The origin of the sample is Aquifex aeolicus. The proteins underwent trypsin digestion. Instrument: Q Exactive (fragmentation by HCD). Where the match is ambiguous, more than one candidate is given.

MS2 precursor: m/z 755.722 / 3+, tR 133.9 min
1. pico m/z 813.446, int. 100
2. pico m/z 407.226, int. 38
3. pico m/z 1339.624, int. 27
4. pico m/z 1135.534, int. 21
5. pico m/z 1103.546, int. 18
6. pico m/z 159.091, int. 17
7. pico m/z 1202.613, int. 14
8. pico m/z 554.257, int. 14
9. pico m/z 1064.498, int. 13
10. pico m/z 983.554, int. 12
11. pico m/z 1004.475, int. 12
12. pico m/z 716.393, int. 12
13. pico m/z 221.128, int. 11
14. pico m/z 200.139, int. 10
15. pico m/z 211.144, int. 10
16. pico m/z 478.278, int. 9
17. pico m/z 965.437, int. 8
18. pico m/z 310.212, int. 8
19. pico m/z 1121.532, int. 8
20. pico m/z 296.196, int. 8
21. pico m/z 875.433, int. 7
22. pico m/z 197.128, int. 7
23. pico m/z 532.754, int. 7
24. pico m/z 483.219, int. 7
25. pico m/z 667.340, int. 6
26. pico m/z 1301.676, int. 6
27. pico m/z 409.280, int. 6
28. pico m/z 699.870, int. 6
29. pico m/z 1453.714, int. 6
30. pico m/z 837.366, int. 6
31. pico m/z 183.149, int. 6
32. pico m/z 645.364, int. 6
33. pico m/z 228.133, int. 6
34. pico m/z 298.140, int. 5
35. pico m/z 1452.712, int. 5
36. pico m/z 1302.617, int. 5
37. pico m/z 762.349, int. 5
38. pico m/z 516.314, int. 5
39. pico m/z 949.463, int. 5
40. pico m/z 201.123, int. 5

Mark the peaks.
  516.314 y5+
  645.364 y6+ +E
  716.393 y7+ +A
  813.446 y8+ +P
  407.226 y8++
  983.554 y10+ +GL
  228.133 b2+ +NI
  478.278 b4+ +LH
  949.463 b8+
  1064.498 b9+ +D
  532.754 b9++
  1135.534 b10+ +A
  1339.624 b12+ +FG
  1452.712 b13+ +L
  875.433 b16++ +PAE
  200.139 a2+
  183.149 int. LP-CO
  211.144 int. LP
  298.140 int. PAE
  483.219 int. PAENA
  554.257 int. PAENAA
  159.091 W immonium
  1453.714 b13+ isotope

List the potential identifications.
NILHPMGWDAFGLPAENAAIK 0.99

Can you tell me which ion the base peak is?
m/z 813.446: y8+, the last 8 residues (PAENAAIK), charge 1+.

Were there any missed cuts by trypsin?
None.

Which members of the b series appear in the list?
b2, b4, b8, b9, b10, b12, b13 and b16.

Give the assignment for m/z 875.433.
The annotation at m/z 875.433 is b16++, which stands for the first 16 residues (NILHPMGWDAFGLPAE), charge 2+.